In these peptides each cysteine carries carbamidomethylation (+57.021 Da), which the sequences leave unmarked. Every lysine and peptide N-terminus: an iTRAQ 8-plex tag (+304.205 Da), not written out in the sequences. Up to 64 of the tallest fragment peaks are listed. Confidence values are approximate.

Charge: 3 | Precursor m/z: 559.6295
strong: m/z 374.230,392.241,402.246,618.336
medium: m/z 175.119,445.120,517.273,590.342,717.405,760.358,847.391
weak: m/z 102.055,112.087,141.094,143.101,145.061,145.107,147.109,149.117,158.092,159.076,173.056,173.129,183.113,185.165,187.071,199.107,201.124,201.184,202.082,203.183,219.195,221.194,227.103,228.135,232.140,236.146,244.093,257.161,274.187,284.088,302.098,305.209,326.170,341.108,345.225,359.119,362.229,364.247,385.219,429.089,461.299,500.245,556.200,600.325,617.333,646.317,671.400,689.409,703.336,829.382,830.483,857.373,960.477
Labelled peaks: 175.119 (y1+); 274.187 (y2+); 345.225 (y3+); 402.246 (y4+); 517.273 (y5+); 646.317 (y6+); 703.336 (y7+); 760.358 (y8+); 847.391 (y9+); 960.477 (y10+); 392.241 (b1+); 618.336 (b3+); 717.405 (b4+); 830.483 (b5+); 158.092 (y1-NH3+); 257.161 (y2-NH3+); 385.219 (y4-NH3+); 500.245 (y5-NH3+); 829.382 (y9-H2O+); 600.325 (b3-H2O+); 364.247 (a1+); 461.299 (a2+); 590.342 (a3+); 689.409 (a4+); 145.061 (int SG); 159.076 (int GE-CO); 173.056 (int DG); 173.129 (int LS-CO); 183.113 (int LS-H2O); 187.071 (int GE); 199.107 (int PE-CO); 201.124 (int LS); 202.082 (int SGG); 227.103 (int PE); 228.135 (int GAV); 244.093 (int GGE); 284.088 (int GED-H2O); 302.098 (int GED); 326.170 (int PEV); 359.119 (int GGED); 102.055 (Imm-E); 112.087 (Imm-R-NH3); 305.209 (whole tag)
First choice: SPEVLSGGEDGAVR (confidence 0.99)
Chemical formula: C63[13C]7H117N20[15N]O26
Monoisotopic mass: 1675.8684 Da
Precursor mass error: -1.0 ppm
Cleavages seen: 12 of 13

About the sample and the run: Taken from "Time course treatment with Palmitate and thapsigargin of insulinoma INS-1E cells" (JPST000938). The sample under study is from Rattus rattus. Recorded for this sample: material: INS-1E insulinoma cells; strain: INS-1E. Proteins were proteolysed with trypsin. Measured on LTQ Orbitrap Velos (HCD).